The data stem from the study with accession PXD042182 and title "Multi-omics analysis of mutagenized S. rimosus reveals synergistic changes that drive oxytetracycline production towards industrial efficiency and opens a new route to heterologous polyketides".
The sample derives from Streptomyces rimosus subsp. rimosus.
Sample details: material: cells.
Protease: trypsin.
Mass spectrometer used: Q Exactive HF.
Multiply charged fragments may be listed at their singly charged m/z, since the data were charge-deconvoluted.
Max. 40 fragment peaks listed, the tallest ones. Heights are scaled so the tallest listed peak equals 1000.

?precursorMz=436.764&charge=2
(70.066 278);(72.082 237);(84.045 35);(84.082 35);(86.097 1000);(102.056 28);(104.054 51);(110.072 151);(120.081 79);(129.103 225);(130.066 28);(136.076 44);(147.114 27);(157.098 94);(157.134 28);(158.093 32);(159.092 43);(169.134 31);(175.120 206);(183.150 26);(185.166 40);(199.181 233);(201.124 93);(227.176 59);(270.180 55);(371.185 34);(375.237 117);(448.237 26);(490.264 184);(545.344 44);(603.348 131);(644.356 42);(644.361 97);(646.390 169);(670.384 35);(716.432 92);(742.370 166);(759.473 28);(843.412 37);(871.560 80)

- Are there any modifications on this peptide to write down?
  Nope.

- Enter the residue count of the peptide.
  The peptide is 8 residues long.

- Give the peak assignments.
  175.120 (y1 +R), 375.237 (y3 +IS), 490.264 (y4 +D), 603.348 (y5 +I), 716.432 (y6 +L), 157.098 (b2 +GV), 270.180 (b3 +L), 158.093 (y1-NH3), 129.103 (a2), 199.181 (internal-LI-CO), 201.124 (internal-IS), 227.176 (internal-LI), 72.082 (immonium V), 86.097 (immonium L/I)

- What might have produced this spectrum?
  GVLIDISR
P(correct): 99%

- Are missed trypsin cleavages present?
  None present.

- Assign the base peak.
  The signal at m/z 86.097 is annotated immonium L/I: the immonium ion of leucine or isoleucine.